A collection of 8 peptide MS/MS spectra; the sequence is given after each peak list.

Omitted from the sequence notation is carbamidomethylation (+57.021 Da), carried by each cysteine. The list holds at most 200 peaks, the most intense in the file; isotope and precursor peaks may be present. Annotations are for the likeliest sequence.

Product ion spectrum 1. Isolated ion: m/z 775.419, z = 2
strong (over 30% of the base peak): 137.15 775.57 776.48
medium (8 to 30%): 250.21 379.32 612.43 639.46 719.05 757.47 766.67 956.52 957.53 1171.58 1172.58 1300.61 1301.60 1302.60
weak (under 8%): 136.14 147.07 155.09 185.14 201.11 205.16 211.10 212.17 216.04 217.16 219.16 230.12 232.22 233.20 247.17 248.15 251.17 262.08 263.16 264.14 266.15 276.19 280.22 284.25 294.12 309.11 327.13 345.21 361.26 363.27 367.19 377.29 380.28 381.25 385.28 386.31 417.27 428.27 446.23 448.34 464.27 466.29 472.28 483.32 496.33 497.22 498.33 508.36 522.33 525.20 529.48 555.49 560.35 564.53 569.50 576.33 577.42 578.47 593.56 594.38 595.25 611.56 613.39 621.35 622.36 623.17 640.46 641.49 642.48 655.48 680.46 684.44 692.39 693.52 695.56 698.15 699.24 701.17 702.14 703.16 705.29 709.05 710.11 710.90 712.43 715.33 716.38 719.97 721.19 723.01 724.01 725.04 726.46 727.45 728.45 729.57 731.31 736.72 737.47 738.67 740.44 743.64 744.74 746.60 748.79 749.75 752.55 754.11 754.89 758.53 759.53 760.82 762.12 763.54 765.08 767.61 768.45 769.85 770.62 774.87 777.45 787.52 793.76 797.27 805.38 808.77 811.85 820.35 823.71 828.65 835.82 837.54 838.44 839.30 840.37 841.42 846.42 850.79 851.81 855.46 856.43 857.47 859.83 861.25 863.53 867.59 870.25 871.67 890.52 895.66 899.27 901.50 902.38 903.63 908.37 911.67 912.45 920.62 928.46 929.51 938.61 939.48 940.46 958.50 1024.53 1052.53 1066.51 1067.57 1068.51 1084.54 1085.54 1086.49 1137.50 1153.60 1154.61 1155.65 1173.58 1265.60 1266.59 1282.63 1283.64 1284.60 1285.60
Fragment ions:
185.14: y1
232.22: b2-H2O
250.21: b2
266.15: y2-H2O
284.25: y2
361.26: b3-H2O
379.32: b3
380.28: b3 isotope
385.28: y3
386.31: y3 isotope
466.29: b4
498.33: y4
576.33: b5-H2O
612.43: y5
613.39: y5 isotope
710.11: y12-H2O 2+
719.05: y12 2+
727.45: y6
728.45: y6 isotope
766.67: precursor-H2O 2+
838.44: y7-NH3
855.46: y7
956.52: y8
957.53: y8 isotope
1052.53: b9
1067.57: y9-NH3
1068.51: y9-NH3 isotope
1084.54: y9
1085.54: y9 isotope
1153.60: y10-H2O
1171.58: y10
1172.58: y10 isotope
1266.59: b11
1282.63: y11-H2O
1283.64: y11-NH3
1284.60: y11-NH3 isotope
1300.61: y11
Hits:
- LK[Label:13C(6)15N(2)]ESQTQDNITVR[Label:13C(6)15N(4)] - confident, 99%
Mods: a heavy SILAC label on K2 and a heavy SILAC label on R13

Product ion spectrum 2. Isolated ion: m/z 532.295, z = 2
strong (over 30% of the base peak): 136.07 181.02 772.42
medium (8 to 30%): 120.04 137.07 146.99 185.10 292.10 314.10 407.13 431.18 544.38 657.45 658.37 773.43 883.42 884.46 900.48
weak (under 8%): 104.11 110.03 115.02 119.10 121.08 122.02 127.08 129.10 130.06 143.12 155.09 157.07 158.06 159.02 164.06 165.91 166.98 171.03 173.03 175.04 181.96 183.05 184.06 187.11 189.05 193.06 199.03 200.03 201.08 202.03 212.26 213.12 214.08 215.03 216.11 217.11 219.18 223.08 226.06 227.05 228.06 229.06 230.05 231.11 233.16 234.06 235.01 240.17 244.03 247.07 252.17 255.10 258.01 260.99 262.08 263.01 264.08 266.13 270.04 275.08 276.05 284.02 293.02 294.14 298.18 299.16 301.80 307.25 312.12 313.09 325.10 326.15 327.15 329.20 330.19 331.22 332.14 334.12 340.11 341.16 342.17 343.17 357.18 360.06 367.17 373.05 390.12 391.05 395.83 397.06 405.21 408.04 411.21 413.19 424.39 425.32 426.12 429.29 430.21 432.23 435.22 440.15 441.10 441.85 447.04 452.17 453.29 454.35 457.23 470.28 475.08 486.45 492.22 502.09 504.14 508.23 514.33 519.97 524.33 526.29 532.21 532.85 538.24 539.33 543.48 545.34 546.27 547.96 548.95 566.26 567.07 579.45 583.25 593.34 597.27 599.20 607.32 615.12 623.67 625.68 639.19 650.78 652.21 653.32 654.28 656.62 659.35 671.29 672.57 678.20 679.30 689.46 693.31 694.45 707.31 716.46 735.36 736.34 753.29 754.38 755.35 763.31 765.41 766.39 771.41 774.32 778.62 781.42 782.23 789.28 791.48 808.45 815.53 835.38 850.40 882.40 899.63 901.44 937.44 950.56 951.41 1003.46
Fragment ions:
120.04: Imm-F
185.10: y1
264.08: a2
275.08: b2-NH3
292.10: b2
314.10: y2-H2O
332.14: y2
390.12: b3-NH3
407.13: b3
408.04: b3 isotope
413.19: y3-H2O
431.18: y3
432.23: y3 isotope
544.38: y4
545.34: y4 isotope
657.45: y5
658.37: y5 isotope
772.42: y6
773.43: y6 isotope
883.42: y7-NH3
900.48: y7
901.44: y7 isotope
Hits:
- YQDILVFR[Label:13C(6)15N(4)] - confident, 99%
Mods: a heavy SILAC label on R8

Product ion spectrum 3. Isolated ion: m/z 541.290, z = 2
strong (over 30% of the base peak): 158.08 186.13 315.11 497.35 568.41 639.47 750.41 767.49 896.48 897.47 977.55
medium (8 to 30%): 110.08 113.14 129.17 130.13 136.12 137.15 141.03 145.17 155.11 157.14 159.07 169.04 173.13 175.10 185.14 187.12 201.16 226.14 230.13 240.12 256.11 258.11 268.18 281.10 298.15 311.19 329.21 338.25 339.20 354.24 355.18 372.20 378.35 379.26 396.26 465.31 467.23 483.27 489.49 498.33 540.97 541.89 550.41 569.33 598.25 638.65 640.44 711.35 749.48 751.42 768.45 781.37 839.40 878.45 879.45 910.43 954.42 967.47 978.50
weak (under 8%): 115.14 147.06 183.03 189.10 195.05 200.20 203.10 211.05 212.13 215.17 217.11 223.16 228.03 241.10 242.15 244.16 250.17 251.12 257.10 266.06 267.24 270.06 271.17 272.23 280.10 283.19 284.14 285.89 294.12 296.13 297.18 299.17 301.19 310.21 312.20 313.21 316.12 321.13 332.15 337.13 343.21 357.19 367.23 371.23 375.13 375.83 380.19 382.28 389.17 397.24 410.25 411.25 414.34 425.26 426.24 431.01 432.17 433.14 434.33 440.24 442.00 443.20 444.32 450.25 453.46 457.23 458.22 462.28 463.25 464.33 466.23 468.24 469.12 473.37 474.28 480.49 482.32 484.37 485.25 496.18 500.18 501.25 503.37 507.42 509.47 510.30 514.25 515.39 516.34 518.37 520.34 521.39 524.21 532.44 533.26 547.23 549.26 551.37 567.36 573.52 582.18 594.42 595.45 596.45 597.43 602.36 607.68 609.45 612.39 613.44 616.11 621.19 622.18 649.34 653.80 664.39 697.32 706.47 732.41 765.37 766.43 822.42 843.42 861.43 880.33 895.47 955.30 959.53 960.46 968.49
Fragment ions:
137.15: y1-H2O
155.11: y1
158.08: a2
169.04: b2-NH3
186.13: b2
268.18: y2
297.18: b3-H2O
298.15: b3-NH3
315.11: b3
379.26: y3-NH3
380.19: y3-NH3 isotope
396.26: y3
397.24: y3 isotope
426.24: b4-NH3
496.18: b5-H2O
497.35: y4
498.33: y4 isotope
514.25: b5
568.41: y5
569.33: y5 isotope
639.47: y6
640.44: y6 isotope
749.48: y7-H2O
750.41: y7-NH3
751.42: y7-NH3 isotope
767.49: y7
768.45: y7 isotope
878.45: y8-H2O
896.48: y8
897.47: y8 isotope
910.43: b9-NH3
967.47: y9
968.49: y9 isotope
Hits:
- NAEQAATQLK[Label:13C(6)15N(2)] - confident, 99%
Mods: a heavy SILAC label on K10

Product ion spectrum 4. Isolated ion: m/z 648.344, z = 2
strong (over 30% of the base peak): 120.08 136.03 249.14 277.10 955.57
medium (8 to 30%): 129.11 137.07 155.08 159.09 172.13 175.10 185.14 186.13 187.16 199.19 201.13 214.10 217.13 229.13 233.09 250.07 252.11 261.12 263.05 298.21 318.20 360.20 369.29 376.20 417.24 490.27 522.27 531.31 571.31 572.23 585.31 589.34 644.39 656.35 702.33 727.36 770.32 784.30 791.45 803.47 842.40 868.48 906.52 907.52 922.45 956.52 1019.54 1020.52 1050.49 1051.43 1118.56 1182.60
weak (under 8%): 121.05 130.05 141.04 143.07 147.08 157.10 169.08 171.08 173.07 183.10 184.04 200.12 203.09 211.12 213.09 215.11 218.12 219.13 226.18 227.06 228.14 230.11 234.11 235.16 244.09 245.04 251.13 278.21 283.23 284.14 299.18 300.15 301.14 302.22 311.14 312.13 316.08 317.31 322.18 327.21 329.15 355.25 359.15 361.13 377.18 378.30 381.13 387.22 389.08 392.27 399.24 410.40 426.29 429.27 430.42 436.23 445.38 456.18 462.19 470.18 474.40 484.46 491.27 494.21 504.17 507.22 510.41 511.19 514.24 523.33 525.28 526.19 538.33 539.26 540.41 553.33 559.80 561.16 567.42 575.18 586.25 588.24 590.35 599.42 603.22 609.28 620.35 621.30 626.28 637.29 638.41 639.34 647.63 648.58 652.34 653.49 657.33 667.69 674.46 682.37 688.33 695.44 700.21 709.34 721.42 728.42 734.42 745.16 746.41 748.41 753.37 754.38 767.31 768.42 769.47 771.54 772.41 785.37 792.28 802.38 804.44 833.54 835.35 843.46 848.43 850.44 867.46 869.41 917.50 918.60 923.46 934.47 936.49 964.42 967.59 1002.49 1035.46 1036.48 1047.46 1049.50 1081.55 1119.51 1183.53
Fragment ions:
136.03: Imm-Y
155.08: y1
249.14: a2
277.10: b2
318.20: y2
417.24: y3
531.31: y4
644.39: y5
652.34: b5
791.45: y6
792.28: y6 isotope
906.52: y7
907.52: y7 isotope
1019.54: y8
1020.52: y8 isotope
1182.60: y9
1183.53: y9 isotope
Hits:
- IYLDM[Oxidation]LNVYK[Label:13C(6)15N(2)] - confident, 99%
Mods: oxidation on M5 and a heavy SILAC label on K10

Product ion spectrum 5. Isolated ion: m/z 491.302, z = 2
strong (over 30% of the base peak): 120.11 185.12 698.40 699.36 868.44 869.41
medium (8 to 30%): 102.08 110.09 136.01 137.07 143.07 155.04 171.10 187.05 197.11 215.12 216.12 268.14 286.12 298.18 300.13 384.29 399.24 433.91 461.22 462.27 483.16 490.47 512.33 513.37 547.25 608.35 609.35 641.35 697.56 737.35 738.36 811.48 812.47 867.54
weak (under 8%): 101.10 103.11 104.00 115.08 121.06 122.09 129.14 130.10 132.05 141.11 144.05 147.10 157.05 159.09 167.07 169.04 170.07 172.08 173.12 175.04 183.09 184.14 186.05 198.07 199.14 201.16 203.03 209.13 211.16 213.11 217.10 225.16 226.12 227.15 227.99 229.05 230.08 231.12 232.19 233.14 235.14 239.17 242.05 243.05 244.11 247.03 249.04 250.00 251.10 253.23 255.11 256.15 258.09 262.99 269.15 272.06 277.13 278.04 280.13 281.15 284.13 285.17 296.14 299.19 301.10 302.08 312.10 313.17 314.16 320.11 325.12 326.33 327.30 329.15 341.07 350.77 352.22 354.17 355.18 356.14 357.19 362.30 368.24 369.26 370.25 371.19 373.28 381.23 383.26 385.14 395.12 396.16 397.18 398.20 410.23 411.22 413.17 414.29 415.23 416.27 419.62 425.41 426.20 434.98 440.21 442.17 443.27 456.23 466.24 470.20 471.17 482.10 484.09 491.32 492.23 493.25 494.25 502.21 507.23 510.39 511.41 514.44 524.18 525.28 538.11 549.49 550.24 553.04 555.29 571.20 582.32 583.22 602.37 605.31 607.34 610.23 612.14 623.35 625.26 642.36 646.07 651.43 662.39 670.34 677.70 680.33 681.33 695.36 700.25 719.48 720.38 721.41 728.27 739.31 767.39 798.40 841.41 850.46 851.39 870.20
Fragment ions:
143.07: a2
171.10: b2
185.12: y1
256.15: a3
268.14: y2-H2O
286.12: y2
399.24: y3
512.33: y4
513.37: y4 isotope
641.35: y5
642.36: y5 isotope
698.40: y6
699.36: y6 isotope
811.48: y7
812.47: y7 isotope
868.44: y8
869.41: y8 isotope
Hits:
- IGIGELITR[Label:13C(6)15N(4)] - confident, 99%
Mods: a heavy SILAC label on R9

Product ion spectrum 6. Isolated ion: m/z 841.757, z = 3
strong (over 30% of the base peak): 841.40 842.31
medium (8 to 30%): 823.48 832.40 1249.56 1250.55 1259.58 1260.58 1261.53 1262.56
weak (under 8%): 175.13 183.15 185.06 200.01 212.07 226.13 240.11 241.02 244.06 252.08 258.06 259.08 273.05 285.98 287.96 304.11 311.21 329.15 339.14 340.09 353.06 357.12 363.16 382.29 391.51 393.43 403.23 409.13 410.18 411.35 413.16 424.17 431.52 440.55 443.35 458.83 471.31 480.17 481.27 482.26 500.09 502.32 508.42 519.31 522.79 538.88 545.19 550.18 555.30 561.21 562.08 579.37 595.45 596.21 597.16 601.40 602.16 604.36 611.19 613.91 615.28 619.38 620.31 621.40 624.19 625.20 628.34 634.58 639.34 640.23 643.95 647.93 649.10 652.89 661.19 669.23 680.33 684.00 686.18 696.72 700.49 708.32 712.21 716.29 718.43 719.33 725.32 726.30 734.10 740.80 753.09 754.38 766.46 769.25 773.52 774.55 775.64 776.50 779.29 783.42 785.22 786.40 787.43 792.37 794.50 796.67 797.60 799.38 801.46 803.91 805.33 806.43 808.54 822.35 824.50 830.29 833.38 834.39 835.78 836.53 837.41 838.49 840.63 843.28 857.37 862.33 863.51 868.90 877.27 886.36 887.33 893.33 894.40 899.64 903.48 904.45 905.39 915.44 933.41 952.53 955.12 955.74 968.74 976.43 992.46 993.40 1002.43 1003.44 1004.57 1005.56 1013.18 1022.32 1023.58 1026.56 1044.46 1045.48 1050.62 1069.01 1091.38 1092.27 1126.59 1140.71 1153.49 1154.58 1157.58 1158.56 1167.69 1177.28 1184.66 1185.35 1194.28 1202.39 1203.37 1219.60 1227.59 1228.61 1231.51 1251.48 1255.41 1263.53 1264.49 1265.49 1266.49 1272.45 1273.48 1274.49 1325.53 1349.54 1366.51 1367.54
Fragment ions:
226.13: y2
424.17: y4
481.27: y5
482.26: y5 isotope
596.21: y6
615.28: b5
652.89: b11 2+
684.00: y12 2+
716.29: b6
725.32: y7
726.30: y7 isotope
774.55: b13 2+
787.43: b7
862.33: y8
868.90: y15 2+
915.44: b8
955.12: y17 2+
976.43: y9
1004.57: y18 2+
1044.46: b9
1045.48: b9 isotope
1050.62: b18 2+
1091.38: y10
1092.27: y10 isotope
1157.58: b10
1158.56: b10 isotope
1194.28: y21 2+
1219.60: y11
1366.51: y12
1367.54: y12 isotope
Hits:
- K[Label:13C(6)15N(2)]K[Label:13C(6)15N(2)]DQVTAQEIFQDNHEDGPTAK[Label:13C(6)15N(2)] - confident, 99%
Mods: a heavy SILAC label on K1, a heavy SILAC label on K2 and a heavy SILAC label on K22

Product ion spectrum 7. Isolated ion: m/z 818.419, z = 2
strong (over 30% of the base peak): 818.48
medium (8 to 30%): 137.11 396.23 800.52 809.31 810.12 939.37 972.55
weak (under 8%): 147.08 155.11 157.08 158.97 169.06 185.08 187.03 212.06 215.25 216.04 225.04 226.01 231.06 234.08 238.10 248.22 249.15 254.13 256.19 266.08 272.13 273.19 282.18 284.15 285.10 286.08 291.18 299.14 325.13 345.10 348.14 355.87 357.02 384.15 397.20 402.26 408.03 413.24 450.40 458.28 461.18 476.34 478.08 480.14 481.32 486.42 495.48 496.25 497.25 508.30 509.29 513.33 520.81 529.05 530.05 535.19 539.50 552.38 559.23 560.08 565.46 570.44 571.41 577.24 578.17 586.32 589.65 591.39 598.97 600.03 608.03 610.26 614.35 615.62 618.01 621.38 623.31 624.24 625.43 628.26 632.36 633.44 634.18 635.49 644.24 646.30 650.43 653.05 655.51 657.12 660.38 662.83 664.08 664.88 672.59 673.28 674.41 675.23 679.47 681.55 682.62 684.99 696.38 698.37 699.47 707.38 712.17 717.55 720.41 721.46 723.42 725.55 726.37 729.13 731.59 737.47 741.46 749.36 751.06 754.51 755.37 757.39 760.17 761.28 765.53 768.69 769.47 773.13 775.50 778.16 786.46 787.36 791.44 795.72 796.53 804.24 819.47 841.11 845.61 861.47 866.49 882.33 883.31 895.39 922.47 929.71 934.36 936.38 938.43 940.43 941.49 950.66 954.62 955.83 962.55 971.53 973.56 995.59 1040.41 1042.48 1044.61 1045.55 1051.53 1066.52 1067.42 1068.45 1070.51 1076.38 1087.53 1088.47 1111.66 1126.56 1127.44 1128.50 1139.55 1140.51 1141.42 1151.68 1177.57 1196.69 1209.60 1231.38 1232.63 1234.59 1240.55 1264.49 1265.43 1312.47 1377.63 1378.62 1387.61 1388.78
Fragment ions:
137.11: y1-H2O
155.11: y1
169.06: b2-H2O
187.03: b2
212.06: y2
282.18: y3-NH3
299.14: y3
384.15: b4-H2O
396.23: y4
397.20: y4 isotope
402.26: b4
497.25: y5
646.30: b6-H2O
725.55: y13 2+
761.28: b7
809.31: precursor-H2O 2+
972.55: y9
973.56: y9 isotope
1087.53: y10
1088.47: y10 isotope
1139.55: b10
1140.51: b10 isotope
1234.59: y11
1240.55: b11
Hits:
- VSSQFDPNK[Label:13C(6)15N(2)]QTPSGK[Label:13C(6)15N(2)] - confident, 99%
Mods: a heavy SILAC label on K9 and a heavy SILAC label on K15

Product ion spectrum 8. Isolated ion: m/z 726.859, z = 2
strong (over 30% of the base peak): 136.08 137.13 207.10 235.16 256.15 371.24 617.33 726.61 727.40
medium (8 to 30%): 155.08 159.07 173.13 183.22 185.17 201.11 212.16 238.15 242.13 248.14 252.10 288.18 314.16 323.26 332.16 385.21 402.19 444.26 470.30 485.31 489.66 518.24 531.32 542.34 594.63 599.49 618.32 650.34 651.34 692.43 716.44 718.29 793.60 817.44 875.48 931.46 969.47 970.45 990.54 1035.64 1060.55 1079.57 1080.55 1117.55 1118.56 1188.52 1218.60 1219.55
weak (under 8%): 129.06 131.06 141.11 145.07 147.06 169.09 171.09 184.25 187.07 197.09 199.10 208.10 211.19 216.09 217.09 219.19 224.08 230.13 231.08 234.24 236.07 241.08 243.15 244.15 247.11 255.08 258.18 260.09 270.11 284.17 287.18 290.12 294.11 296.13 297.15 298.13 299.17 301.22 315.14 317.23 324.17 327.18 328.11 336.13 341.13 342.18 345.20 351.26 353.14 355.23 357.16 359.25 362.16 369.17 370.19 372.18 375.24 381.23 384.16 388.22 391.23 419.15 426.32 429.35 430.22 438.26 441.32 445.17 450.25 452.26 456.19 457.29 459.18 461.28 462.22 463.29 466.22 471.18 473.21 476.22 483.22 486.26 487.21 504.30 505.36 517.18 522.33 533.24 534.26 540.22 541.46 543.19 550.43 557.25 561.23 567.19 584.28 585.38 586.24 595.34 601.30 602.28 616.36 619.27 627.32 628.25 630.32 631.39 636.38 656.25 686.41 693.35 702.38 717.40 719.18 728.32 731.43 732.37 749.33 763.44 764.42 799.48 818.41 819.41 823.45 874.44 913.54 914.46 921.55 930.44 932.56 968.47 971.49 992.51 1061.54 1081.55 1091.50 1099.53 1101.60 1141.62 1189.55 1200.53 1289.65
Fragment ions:
155.08: y1
207.10: a2
235.16: b2
238.15: y2-H2O
256.15: y2
336.13: b3
353.14: y3-H2O
371.24: y3
372.18: y3 isotope
375.24: b4-H2O
452.26: y4-H2O
470.30: y4
471.18: y4 isotope
504.30: b5-H2O
617.33: y5
618.32: y5 isotope
716.44: y6
717.40: y6 isotope
799.48: y7-H2O
817.44: y7
914.46: y8-NH3
931.46: y8
932.56: y8 isotope
1060.55: y9
1061.54: y9 isotope
1099.53: y10-H2O
1117.55: y10
1118.56: y10 isotope
1218.60: y11
1219.55: y11 isotope
1289.65: y12
Hits:
- YATGENTVFVDTK[Label:13C(6)15N(2)] - confident, 99%
Mods: a heavy SILAC label on K13

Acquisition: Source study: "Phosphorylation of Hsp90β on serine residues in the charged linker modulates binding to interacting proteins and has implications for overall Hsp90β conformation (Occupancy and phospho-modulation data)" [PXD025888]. Species sampled: Homo sapiens. Source instrument: Orbitrap Fusion. Fragment m/z values are accurate only to about 0.5.